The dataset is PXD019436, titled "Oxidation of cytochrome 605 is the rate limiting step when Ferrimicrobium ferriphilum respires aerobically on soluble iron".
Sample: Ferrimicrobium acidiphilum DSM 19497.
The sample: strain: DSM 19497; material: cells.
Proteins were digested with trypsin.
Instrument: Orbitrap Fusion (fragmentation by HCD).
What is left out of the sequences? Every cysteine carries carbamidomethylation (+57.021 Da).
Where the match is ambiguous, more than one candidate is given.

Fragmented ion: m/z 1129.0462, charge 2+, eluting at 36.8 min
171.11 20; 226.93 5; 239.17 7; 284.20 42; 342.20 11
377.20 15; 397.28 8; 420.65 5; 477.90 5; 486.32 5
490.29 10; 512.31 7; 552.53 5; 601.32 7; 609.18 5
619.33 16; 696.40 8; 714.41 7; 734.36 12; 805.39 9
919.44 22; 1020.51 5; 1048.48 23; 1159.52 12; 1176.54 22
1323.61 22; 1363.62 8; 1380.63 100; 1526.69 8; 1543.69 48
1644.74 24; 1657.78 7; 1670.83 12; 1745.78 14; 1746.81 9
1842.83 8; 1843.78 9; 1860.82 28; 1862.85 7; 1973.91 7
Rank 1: AVLIDTTYGFQENADELTEK
How sure: confident
PTMs: none
Molecular formula: C99H153N23O37
Theoretical neutral mass: 2256.0798 Da
Explained intensity: 86%
Protein: Cysteine--tRNA ligase (cysS1, A0A0D8FWK9)
Protein positions: 34-53
Species: Ferrimicrobium acidiphilum
Peak identities: y3 (377.20), y4 (490.29), y5 (619.33), y6 (734.36), y7 (805.39), y8 (919.44), y9 (1048.48), y10 (1176.54), y11 (1323.61), y12 (1380.63), y13 (1543.69), y14 (1644.74), y15 (1745.78), y16 (1860.82), y17 (1973.91), b2 (171.11), b3 (284.20), b4 (397.28), b5 (512.31), b7 (714.41), y5-H2O (601.32), y10-NH3 (1159.52), y12-NH3 (1363.62), y13-NH3 (1526.69), y16-NH3 (1843.78), b7-H2O (696.40), int LID (342.20)